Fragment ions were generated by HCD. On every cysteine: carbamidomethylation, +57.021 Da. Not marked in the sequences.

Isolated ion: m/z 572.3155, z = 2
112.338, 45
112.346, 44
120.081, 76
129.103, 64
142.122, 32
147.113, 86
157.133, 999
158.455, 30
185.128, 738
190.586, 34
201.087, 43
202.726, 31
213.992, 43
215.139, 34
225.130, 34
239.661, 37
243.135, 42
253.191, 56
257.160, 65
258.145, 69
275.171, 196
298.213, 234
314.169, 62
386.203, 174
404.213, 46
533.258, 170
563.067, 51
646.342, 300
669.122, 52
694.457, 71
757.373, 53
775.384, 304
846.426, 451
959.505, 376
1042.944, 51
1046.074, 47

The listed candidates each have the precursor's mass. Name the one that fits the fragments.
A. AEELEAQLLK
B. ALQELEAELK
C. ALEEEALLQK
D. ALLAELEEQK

D, that is, ALLAELEEQK. Matches among the b and y ions: 2 for A, 3 for B, 5 for C and 10 for D.

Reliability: 99%
Assigned peaks: 129.103 (y1-H2O); 147.113 (y1); 157.133 (a2); 185.128 (b2); 201.087 (internal-AE); 215.139 (internal-EL-CO); 243.135 (internal-EL); 257.160 (y2-H2O); 258.145 (y2-NH3); 275.171 (y2); 298.213 (b3); 314.169 (internal-LAE); 386.203 (y3-H2O); 404.213 (y3); 533.258 (y4); 646.342 (y5); 757.373 (y6-H2O); 775.384 (y6); 846.426 (y7); 959.505 (y8)